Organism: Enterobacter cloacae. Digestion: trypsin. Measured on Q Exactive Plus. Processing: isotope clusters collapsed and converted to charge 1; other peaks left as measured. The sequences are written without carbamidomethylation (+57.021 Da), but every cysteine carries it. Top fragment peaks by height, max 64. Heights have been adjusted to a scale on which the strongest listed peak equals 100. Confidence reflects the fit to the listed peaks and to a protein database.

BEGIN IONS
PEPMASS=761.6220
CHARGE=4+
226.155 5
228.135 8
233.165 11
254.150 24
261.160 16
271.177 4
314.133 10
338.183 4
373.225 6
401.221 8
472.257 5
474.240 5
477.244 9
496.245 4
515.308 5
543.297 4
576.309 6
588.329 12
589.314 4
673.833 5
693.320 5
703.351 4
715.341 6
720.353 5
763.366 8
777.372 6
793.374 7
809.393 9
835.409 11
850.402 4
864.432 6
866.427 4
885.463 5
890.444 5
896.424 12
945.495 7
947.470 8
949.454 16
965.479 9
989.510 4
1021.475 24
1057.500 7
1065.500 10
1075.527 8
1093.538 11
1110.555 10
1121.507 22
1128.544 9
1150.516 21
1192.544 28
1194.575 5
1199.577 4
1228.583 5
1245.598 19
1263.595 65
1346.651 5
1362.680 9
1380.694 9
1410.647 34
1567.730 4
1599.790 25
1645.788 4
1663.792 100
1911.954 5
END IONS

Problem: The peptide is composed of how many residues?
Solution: Peptide length = 29 residues.

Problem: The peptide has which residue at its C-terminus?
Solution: Residue: arginine (R).

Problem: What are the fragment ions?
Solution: {"b2": 228.135, "internal-VPG": 254.150, "y2": 338.183, "internal-PGVF": 401.221, "internal-PGVFA": 472.257, "b10-H2O^2": 474.240, "internal-PGVFAA": 543.297, "y4": 588.329, "y5": 703.351, "y6": 850.402, "b9": 864.432, "y7-CH4SO": 885.463, "b10-H2O": 947.470, "y7": 949.454, "b10": 965.479, "b11-H2O": 1075.527, "b11": 1093.538, "y9": 1121.507, "y10-CH4SO": 1128.544, "y10": 1192.544, "b12": 1194.575, "y11-CH4SO": 1199.577, "b25^2": 1228.583, "y11": 1263.595, "y12-CH4SO": 1346.651, "b14-H2O": 1362.680, "b14": 1380.694, "y12": 1410.647, "y15-CH4SO": 1599.790, "y15-H2O": 1645.788, "y15": 1663.792}

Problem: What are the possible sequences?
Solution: VQSGIHGNATQTSVPGVFAAGDVM[Oxidation]DHIYR (99%)

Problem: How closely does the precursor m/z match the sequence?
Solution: The m/z calculates to 761.6227, so the error is -0.9 ppm.